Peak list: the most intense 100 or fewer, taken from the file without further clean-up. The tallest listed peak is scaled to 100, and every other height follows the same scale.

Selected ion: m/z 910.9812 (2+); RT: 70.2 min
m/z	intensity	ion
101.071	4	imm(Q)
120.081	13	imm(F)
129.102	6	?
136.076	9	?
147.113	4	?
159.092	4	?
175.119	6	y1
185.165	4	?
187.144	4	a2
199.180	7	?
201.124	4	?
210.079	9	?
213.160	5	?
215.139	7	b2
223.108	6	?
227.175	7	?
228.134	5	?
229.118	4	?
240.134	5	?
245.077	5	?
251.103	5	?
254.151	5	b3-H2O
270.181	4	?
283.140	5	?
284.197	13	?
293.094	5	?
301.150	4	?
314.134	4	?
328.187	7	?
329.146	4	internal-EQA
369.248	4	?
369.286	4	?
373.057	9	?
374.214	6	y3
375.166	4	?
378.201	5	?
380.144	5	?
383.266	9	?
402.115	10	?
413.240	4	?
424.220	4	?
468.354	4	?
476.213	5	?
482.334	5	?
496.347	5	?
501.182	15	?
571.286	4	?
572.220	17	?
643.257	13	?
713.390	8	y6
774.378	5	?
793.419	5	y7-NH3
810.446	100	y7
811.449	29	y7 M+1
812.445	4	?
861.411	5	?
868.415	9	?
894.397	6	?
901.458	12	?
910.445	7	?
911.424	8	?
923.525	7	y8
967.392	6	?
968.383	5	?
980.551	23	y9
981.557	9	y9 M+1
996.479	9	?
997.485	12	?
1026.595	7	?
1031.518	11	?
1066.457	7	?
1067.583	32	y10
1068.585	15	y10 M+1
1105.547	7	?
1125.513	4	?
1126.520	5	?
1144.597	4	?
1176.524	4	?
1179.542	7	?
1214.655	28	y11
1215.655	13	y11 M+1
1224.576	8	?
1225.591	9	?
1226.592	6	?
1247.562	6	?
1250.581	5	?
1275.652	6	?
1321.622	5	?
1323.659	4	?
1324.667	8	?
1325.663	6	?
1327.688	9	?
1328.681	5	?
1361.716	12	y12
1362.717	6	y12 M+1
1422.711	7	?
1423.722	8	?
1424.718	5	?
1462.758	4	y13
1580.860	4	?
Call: LTGSTFFSGLPPLEQAR
Confidence: 99%
Formula: C83H129N21O25; Calculated monoisotopic mass: 1819.9468 Da; Share of listed intensity explained: 40%; Backbone bonds with an ion: 11 of 16; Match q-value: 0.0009; Protein: Venom phosphodiesterase-like (LOC116288875, A0A6P8HG91); Protein positions: 770-786

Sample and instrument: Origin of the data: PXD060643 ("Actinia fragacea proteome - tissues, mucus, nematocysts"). Material from Actinia fragacea was analysed. Experimental condition: extract: SDT buffer protein extract, trypsin digest. The proteins had been digested by trypsin. Tandem mass spectra were obtained on Q Exactive HF by means of HCD fragmentation.